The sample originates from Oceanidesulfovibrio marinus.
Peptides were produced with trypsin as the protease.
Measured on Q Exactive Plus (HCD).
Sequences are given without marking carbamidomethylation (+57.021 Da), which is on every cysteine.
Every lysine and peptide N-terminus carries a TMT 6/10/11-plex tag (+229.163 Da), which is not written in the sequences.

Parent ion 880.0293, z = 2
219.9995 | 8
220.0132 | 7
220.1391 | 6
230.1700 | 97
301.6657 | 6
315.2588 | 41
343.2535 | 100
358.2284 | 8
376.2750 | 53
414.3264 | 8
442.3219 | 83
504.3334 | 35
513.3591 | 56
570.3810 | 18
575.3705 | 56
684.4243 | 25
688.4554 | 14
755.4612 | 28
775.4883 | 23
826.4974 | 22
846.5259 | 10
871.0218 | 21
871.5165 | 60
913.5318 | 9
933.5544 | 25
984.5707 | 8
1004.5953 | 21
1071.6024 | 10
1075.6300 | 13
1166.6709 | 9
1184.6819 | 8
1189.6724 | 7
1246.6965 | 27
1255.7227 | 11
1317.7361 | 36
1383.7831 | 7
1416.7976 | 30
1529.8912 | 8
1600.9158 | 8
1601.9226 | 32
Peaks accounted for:
376.2750 y1 +K
504.3334 y2 +Q
575.3705 y3 +A
688.4554 y4 +I
775.4883 y5 +S
846.5259 y6 +A
933.5544 y7 +S
1004.5953 y8 +A
1075.6300 y9 +A
1189.6724 y10 +N
1246.6965 y11 +G
1317.7361 y12 +A
1416.7976 y13 +V
343.2535 b1 +I
442.3219 b2 +V
513.3591 b3 +A
570.3810 b4 +G
684.4243 b5 +N
755.4612 b6 +A
826.4974 b7 +A
913.5318 b8 +S
984.5707 b9 +A
1071.6024 b10 +S
1184.6819 b11 +I
1255.7227 b12 +A
1383.7831 b13 +Q
1166.6709 b11-H2O
315.2588 a1
414.3264 a2
871.0218 precursor-H2O^2
871.5165 precursor-NH3^2
230.1700 tag ion
Shortlist:
1. IVAGNAASASIAQK | 0.99
Modified residues: only the fixed ones
Precursor error: +2.0 ppm
Intensity explained: 92%
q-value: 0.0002
Protein: SDR family NAD(P)-dependent oxidoreductase (E8L03_09485, A0ABX6NEX9)
Species: Oceanidesulfovibrio marinus
Order not fixed by the main ion series: none